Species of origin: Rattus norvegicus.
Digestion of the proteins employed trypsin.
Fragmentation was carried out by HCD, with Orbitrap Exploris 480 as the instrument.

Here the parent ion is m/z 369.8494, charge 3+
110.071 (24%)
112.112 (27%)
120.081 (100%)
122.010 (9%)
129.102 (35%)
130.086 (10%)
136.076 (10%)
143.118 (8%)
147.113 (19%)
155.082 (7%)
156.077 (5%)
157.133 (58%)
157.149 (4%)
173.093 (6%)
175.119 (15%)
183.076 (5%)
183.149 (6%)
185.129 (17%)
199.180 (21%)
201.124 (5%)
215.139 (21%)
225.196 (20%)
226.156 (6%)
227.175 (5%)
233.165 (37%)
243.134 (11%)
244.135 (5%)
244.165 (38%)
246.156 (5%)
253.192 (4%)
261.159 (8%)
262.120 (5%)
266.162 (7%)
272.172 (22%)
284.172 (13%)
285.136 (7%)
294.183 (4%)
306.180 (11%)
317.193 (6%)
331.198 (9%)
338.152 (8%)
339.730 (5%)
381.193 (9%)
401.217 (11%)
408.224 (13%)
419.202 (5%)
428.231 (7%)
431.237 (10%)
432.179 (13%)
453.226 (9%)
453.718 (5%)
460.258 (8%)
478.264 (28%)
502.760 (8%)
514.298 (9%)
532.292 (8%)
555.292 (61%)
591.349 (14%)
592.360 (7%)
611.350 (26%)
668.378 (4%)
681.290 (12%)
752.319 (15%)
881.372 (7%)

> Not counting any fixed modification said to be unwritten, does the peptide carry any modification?
Yes, list methylthio (MMTS) blocking on C5.

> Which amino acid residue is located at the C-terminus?
Lysine (K)

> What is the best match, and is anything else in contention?
LLEAC(+45.99)TFHK 0.99

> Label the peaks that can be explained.
m/z 110.07: imm(H)
m/z 120.08: imm(F)
m/z 129.10: y1-H2O
m/z 130.09: y1-NH3
m/z 147.11: y1
m/z 199.18: a2
m/z 227.18: b2
m/z 266.16: y2-H2O
m/z 284.17: y2
m/z 431.24: y3
m/z 432.18: y7-H2O^2+
m/z 532.29: y4
m/z 681.29: y5
m/z 752.32: y6
m/z 881.37: y7